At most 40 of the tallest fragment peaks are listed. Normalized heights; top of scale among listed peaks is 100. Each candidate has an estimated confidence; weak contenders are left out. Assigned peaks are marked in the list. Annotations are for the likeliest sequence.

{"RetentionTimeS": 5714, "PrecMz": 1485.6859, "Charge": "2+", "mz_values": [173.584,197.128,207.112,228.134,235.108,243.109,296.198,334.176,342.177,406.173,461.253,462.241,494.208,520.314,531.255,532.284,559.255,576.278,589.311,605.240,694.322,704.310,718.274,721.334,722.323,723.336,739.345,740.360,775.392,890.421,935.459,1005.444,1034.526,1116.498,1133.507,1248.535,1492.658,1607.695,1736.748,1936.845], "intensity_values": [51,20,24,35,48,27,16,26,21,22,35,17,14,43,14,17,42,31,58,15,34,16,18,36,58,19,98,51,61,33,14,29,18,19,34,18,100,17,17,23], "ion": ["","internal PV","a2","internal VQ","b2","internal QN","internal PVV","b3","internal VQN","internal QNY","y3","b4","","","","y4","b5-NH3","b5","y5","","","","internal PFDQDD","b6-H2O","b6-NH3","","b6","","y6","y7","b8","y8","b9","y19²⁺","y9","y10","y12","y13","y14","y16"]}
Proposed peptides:
#1 SFVQNYPVVSIEDPFDQDDWGAWQK | confident
Elemental formula: C137H188N32O43
Theoretical neutral mass: 2969.3508 Da
Mass error: +2.2 ppm
Intensity explained: 80%
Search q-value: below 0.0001
Protein match: Alpha-enolase (Eno1, P17182)
Location: 282-306
Taxon: Mus musculus
Precursor neutral mass: 2969.357 Da
Order taken from the database: S1-F2, P7-V8, S10-I11, P14-F15, W23-K25

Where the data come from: The analysed material came from Mus musculus. The sample: material: lacrimal gland; strain: NOR/LtJ (NOD-derived); health: Sjögren's disease model (dry eye); time: 38 weeks of age; extract: urea lysate, S-Trap tryptic digest. Digestion of the proteins employed trypsin. Instrument: Orbitrap Fusion ETD; fragmentation: HCD.